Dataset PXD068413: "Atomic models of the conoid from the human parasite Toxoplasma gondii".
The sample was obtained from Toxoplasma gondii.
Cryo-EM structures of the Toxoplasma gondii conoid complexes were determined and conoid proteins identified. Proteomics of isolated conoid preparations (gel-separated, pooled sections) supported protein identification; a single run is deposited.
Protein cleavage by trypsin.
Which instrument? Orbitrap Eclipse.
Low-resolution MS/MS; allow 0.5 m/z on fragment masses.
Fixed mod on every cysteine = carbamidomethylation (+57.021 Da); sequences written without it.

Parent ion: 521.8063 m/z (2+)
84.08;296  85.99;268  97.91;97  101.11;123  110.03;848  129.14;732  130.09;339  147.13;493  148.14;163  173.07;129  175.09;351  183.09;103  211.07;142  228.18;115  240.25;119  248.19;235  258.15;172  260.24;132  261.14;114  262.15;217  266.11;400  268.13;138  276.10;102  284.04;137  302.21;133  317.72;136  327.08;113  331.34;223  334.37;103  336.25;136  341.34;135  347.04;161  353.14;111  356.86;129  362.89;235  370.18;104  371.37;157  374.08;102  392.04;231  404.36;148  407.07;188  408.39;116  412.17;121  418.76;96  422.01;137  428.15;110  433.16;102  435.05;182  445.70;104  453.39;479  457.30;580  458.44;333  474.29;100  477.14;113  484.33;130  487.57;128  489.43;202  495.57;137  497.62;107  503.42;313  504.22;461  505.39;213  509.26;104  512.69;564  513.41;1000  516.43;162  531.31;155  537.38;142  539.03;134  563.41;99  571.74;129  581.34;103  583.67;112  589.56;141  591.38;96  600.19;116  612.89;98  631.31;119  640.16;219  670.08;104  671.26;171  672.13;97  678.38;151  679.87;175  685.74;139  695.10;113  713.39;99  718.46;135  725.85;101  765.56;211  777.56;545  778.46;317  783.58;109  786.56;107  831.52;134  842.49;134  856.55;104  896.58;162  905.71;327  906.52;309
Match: HKVFLAAEK [near certain, 99%]
Molecular formula: C49H79N13O12
Theoretical neutral mass: 1041.5971 Da
Precursor error: +0.9 ppm
Matched intensity: 25%
Bond coverage: 6 of 8
Precursor neutral mass: 1041.598 Da
Explained peaks: 85.99 -> imm L/I, 129.14 -> y1-H2O, 147.13 -> y1, 248.19 -> b2-H2O, 266.11 -> b2, 276.10 -> y2, 453.39 -> y8^2+, 512.69 -> p-H2O^2+, 531.31 -> y5, 678.38 -> y6, 777.56 -> y7, 778.46 -> y7 isotope, 896.58 -> b8, 905.71 -> y8